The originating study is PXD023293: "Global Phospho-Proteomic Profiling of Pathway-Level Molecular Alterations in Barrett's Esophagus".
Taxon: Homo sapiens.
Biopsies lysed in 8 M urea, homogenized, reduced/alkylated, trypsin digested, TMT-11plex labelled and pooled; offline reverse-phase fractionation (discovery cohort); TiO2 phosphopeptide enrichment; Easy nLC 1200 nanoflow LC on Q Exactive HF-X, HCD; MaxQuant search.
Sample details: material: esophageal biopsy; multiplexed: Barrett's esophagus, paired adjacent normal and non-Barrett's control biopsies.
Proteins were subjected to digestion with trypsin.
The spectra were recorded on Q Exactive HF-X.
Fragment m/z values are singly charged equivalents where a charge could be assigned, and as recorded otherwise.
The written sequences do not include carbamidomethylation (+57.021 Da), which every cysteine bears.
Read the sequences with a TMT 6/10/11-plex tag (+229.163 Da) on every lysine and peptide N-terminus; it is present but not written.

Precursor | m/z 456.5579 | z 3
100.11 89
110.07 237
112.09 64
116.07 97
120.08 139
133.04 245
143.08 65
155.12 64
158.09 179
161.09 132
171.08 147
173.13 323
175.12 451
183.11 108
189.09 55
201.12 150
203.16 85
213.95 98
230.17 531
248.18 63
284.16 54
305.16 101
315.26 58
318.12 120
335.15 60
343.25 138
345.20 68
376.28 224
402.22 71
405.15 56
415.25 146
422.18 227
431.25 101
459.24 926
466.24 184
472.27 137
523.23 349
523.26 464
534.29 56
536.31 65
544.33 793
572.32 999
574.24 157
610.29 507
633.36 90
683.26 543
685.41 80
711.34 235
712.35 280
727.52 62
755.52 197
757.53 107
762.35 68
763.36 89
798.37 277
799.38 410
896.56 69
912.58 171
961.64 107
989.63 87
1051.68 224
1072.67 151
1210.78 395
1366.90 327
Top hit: DGGLICTSCR (secure)
Theoretical neutral mass: 1366.6536 Da; Precursor mass error: -1.3 ppm; Protein's organism: Homo sapiens; Neutral mass: 1366.652 Da
What each peak is: 175.12 [y_1]; 335.15 [y_2]; 422.18 [y_3]; 523.23 [y_4]; 683.26 [y_5]; 345.20 [b_1]; 402.22 [b_2]; 459.24 [b_3]; 572.32 [b_4]; 685.41 [b_5]; 158.09 [y_1-NH3]; 318.12 [y_2-NH3]; 405.15 [y_3-NH3]; 431.25 [a_3]; 544.33 [a_4]; 112.09 [immonium R-NH3]; 133.04 [immonium C(cam)]; 230.17 [cleaved tag]